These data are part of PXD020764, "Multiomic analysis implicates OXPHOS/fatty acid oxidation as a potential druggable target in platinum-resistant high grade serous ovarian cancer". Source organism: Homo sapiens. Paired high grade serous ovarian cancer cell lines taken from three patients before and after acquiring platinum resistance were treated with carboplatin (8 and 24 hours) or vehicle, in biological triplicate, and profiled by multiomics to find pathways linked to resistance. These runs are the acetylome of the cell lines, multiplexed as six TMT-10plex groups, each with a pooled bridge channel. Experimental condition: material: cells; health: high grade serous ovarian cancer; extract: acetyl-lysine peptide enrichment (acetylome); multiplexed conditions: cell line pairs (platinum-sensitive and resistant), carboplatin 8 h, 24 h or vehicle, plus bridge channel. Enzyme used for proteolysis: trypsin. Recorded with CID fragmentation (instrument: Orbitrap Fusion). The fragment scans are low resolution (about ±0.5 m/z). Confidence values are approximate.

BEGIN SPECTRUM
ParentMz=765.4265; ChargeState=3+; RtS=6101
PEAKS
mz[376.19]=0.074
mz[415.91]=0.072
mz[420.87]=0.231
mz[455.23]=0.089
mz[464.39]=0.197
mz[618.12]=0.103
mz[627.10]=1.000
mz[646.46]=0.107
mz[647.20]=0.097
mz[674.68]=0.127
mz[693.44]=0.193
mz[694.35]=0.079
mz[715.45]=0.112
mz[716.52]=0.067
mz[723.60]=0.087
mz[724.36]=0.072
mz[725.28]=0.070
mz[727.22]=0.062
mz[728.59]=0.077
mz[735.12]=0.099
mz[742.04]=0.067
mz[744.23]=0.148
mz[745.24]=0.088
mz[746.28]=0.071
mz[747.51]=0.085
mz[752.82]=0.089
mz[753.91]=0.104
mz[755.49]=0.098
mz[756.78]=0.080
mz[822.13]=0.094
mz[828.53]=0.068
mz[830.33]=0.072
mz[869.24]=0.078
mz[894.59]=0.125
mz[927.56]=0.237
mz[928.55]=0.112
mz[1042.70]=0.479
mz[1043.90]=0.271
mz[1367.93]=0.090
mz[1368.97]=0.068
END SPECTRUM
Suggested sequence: (tmt)-ALK(ac)MIVDPVEPHGEMK(tmt)
Estimated confidence: 99%
Modified residues: a TMT 6/10/11-plex tag on the N-terminus, acetylation on K3 and a TMT 6/10/11-plex tag on K16 | Chemical formula: C97[13C]8H174N22[15N]2O28S2 | Calculated monoisotopic mass: 2293.2580 Da | Precursor error: -0.1 ppm | Bonds covered: 7 of 15 | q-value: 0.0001 | From protein: Transcription intermediary factor 1-beta (TRIM28, Q13263) | Species: Homo sapiens | Order not shown by the fragments: A1-M4, V6-D7, P8-P11, G13-E14
Marked peaks: 376.19 y1 | 415.91 y5^2 | 464.39 b6^2 or y6^2 | 618.12 y9-H2O^2 | 627.10 y9^2 | 693.44 y4 | 694.35 y4+i | 715.45 b4 | 716.52 b4+i | 828.53 b5 | 894.59 b14^2 | 927.56 y6 or b6 | 1042.70 b7 | 1043.90 b7+i | 1367.93 b10 or y10